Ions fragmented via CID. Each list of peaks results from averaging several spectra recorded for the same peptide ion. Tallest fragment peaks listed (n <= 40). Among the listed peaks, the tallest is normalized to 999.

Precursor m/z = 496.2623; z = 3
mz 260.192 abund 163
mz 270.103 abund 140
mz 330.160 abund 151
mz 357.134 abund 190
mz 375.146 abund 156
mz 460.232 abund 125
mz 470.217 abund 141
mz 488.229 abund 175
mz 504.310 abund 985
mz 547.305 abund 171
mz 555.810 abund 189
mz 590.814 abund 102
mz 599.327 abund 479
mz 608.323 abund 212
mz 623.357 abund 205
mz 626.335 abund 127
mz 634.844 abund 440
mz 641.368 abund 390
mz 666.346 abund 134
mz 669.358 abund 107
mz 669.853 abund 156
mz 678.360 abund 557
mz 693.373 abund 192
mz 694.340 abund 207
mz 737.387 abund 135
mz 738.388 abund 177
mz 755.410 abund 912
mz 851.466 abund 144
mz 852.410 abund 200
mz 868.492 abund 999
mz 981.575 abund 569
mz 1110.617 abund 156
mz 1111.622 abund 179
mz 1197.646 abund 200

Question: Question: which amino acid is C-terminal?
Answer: Lysine, K.

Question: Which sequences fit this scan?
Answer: MSASELLNHPFLK (confidence 0.99)

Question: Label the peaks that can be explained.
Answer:
ion	m/z
y2	260.192
internal-SEL	330.160
internal-SASE	375.146
y4	504.310
y9 2+	555.810
y10-NH3 2+	590.814
y10 2+	599.327
y11-NH3 2+	626.335
y11 2+	634.844
y5	641.368
y12-H2O 2+	669.358
y12-NH3 2+	669.853
y12 2+	678.360
y6-NH3	738.388
y6	755.410
y7-NH3	851.466
y7	868.492
y8	981.575
y9	1110.617
y9 isotope	1111.622
y10	1197.646

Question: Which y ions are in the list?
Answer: y2, y4, y5, y6, y7, y8, y9, y10, y11 and y12.

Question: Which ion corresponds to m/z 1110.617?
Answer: The ion at m/z 1110.617 is y9, corresponding to the last 9 residues (ELLNHPFLK), charge 1+.

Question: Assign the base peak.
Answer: The signal at m/z 868.492 corresponds to y7, namely the last 7 residues (LNHPFLK), charge 1+.